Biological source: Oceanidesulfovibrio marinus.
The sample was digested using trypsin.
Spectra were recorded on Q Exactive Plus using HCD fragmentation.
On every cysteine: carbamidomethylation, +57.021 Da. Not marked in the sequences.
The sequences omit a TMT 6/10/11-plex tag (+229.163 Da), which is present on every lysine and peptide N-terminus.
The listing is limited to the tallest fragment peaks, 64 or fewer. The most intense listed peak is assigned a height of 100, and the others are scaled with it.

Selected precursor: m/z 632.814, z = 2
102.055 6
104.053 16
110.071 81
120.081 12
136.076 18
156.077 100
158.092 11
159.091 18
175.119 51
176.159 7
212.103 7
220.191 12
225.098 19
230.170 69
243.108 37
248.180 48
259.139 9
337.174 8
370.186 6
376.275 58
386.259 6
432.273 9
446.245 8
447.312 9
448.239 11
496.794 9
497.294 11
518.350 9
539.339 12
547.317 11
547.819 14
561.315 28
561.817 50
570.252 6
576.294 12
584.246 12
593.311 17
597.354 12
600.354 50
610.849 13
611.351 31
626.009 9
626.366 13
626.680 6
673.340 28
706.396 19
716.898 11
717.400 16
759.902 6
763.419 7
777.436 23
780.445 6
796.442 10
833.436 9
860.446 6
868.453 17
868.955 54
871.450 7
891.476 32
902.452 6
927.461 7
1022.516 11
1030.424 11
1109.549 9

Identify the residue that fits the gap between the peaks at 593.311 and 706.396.
The spacing comes out at 113.085. That corresponds to leucine or isoleucine (L/I), residue mass 113.084.

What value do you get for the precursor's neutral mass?
1263.613 Da, from (m/z − 1.00728) × 2.

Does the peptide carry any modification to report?
No, none.

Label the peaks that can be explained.
156.077 = y1, 243.108 = y2, 446.245 = b2, 593.311 = b3, 706.396 = b4, 777.436 = b5, 891.476 = b6, 1022.516 = b7, 1109.549 = b8, 225.098 = y2-H2O, 102.055 = imm. E, 104.053 = imm. M, 110.071 = imm. H, 120.081 = imm. F, 230.170 = whole tag

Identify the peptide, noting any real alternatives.
SEFLANMSH
Match confidence: almost certain

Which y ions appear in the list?
y1 and y2.

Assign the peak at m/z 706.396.
m/z 706.396, ion b4, the first 4 residues (SEFL), charge 1+.

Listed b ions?
b2, b3, b4, b5, b6, b7 and b8.

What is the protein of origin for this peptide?
histidine kinase (DQK91_01155, A0A6P1ZMP8), residues 1365 to 1373; the same sequence is also encoded elsewhere (other genes: 24).